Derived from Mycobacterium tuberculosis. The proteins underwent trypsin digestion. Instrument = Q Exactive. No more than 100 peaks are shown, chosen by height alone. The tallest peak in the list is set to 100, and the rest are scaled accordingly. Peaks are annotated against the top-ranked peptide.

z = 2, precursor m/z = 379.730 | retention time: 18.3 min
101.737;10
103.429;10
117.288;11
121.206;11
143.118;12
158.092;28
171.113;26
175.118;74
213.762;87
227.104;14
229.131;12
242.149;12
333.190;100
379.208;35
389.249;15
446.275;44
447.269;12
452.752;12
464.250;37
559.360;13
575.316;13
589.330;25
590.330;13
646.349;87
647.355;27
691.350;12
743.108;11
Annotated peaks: 175.118 is y1 +R, 333.190 is y3 +TG, 446.275 is y4 +L, 559.360 is y5 +L, 158.092 is y1-NH3
Peptide: QALLTGR (80%) or other (20%)
Neutral mass: 757.445 Da